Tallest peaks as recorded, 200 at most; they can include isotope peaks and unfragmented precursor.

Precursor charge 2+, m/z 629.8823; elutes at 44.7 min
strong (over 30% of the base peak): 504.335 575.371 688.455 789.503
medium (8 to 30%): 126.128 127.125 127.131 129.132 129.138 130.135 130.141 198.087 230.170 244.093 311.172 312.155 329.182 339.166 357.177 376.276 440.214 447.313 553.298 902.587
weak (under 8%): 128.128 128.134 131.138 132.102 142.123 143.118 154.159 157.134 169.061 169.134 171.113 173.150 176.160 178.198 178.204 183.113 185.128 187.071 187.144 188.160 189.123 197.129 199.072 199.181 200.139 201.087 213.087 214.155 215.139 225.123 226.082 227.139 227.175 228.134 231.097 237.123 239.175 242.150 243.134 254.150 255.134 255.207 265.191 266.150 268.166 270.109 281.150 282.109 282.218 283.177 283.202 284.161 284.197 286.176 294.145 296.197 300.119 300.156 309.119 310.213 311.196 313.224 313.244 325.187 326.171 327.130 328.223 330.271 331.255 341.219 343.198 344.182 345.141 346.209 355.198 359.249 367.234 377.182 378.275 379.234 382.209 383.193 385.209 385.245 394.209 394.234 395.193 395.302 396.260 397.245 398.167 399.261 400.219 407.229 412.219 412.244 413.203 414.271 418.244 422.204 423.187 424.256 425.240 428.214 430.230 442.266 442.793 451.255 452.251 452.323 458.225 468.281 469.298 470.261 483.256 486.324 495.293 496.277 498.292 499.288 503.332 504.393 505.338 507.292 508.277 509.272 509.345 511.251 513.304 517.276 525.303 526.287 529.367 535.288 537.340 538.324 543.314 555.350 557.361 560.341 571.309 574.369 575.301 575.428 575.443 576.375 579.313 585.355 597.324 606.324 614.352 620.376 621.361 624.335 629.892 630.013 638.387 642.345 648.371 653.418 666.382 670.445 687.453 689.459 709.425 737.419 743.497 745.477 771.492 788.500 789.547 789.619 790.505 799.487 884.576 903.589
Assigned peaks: 126.13 (reporter ion) | 127.13 (reporter ion) | 127.13 (reporter ion) | 128.13 (reporter ion) | 128.13 (reporter ion) | 129.13 (reporter ion) | 129.14 (reporter ion) | 130.14 (reporter ion) | 130.14 (reporter ion) | 131.14 (reporter ion) | 143.12 (int. GL-CO) | 157.13 (int. LA-CO) | 169.06 (b2-H2O) | 171.11 (int. GL) | 185.13 (int. LA) | 187.07 (b2) | 187.14 (int. LT-CO) | 197.13 (int. LT-H2O) | 199.18 (int. LL-CO) | 215.14 (int. LT) | 226.08 (b3-H2O) | 227.18 (int. LL) | 228.13 (int. GGL) | 230.17 (cleaved tag) | 242.15 (int. LAG) | 244.09 (b3) | 268.17 (int. TLA-H2O) | 284.20 (int. GLL) | 286.18 (int. TLA) | 310.21 (int. LLT-H2O) | 328.22 (int. LLT) | 329.18 (a4) | 339.17 (b4-H2O) | 341.22 (int. GGLL) | 343.20 (int. TLAG) | 357.18 (b4) | 359.25 (y1-NH3) | 376.28 (y1) | 385.25 (int. GLLT) | 399.26 (int. LTLA) | 442.27 (a5) | 442.79 (y7-H2O++) | 447.31 (y2) | 452.25 (b5-H2O) | 470.26 (b5) | 486.32 (y3-H2O) | 504.34 (y3) | 505.34 (y3 13C) | 543.31 (a6) | 553.30 (b6-H2O) | 557.36 (y4-H2O) | 571.31 (b6) | 575.37 (y4) | 576.38 (y4 13C) | 666.38 (b7-H2O) | 688.46 (y5) | 689.46 (y5 13C) | 737.42 (b8-H2O) | 771.49 (y6-H2O) | 789.50 (y6) | 790.51 (y6 13C) | 884.58 (y7-H2O) | 902.59 (y7) | 903.59 (y7 13C)
Peptide call: EGGLLTLAGAK[+229.1629]
Confidence in the match: confident
Modifications: a TMT 6/10/11-plex tag on K11; Chemical formula: C53[13C]4H100N13[15N]O17; Backbone bonds with an ion: 9 of 10; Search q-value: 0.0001; Source protein: Dihydropteridine reductase (Qdpr, Q8BVI4); Location: 125-135; Taxon: Mus musculus; Measured neutral mass: 1257.750 Da

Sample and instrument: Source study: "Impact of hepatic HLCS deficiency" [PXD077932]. The sample analysed here came from Mus musculus. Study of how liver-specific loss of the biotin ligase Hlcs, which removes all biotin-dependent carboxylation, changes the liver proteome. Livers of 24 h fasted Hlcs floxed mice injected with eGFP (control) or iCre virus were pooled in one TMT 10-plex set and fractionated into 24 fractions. Recorded for this sample: run type: fraction series; material: liver; genotype: Hlcs floxed; time: 24 h fasted; tmt mix: eGFP-injected control and iCre-injected Hlcs liver knockout; fraction: 2. Protein digestion was performed with trypsin. MS instrument: Orbitrap Fusion Lumos | fragmentation: HCD.